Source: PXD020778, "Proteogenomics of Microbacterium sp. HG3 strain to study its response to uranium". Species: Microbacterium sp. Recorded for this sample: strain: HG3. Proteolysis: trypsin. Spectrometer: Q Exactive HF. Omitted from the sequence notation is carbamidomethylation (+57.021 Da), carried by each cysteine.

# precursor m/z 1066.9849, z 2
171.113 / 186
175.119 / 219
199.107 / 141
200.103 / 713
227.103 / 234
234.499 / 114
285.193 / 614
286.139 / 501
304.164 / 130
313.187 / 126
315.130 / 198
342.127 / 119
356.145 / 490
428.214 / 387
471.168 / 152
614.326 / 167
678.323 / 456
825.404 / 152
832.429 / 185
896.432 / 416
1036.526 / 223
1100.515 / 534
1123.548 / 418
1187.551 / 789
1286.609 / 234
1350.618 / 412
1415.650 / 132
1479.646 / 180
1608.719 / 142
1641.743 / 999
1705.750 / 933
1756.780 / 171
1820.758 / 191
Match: AAGIDPEEYSGFAFGM[Oxidation]GIER - very strong, 99%
Calculated monoisotopic mass: 2131.9521 Da; Precursor mass error: +1.5 ppm; Bonds covered: 13 of 19; Observed mass: 2131.955 Da; Order not shown by the fragments: A1-G3, G11-F12, G15-I18
Peak assignments: 171.113 int GI, 175.119 y1, 199.107 int PE-CO, 200.103 b3, 227.103 int PE, 285.193 a4, 286.139 int GID, 304.164 y2, 313.187 b4, 342.127 int DPE, 356.145 int PEE, 428.214 b5, 471.168 int DPEE, 614.326 y6-CH4SO, 678.323 y6, 825.404 y7, 832.429 y8-CH4SO, 896.432 y8, 1036.526 y10-CH4SO, 1100.515 y10, 1123.548 y11-CH4SO, 1187.551 y11, 1286.609 y12-CH4SO, 1350.618 y12, 1415.650 y13-CH4SO, 1479.646 y13, 1608.719 y14, 1705.750 y15, 1756.780 y16-CH4SO, 1820.758 y16